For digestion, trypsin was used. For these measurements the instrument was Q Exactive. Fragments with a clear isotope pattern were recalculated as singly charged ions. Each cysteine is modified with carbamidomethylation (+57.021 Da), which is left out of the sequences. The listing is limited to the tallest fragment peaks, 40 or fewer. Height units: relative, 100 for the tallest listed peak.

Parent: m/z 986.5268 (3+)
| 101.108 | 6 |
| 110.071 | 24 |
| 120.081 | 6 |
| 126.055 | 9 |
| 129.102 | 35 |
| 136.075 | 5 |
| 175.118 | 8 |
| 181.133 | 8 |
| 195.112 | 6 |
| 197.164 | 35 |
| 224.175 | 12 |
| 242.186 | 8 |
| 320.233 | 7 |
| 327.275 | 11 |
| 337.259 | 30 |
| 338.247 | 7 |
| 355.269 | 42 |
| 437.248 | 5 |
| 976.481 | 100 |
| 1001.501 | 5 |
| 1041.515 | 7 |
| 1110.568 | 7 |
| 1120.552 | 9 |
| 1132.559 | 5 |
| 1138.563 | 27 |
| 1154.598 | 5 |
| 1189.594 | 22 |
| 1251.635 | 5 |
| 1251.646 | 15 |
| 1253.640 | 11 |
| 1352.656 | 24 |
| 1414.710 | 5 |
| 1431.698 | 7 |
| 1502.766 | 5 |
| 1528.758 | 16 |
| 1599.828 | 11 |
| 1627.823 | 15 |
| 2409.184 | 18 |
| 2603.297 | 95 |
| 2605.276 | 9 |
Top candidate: KLIPPPSALFGFSHLYGGVPGGQAEYVR
Confidence in the match: 0.90
Not ruled out: none
Mods: none; Precursor mass error: -0.5 ppm; Share of listed intensity explained: 61%; Bonds covered: 8 of 27; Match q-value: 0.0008; Neutral mass: 2956.559 Da; Order taken from the database: K1-L2, P6-L15, G17-V19, P20-E25, Y26-V27
Interpreted peaks: 175.118 = y1, 437.248 = y3, 976.481 = y9, 1189.594 = y12, 1352.656 = y13, 2409.184 = y23, 2603.297 = y25, 242.186 = b2, 355.269 = b3, 224.175 = b2-H2O, 337.259 = b3-H2O, 101.108 = a1, 327.275 = a3, 195.112 = PP internal, 110.071 = imm(H), 120.081 = imm(F), 136.075 = imm(Y)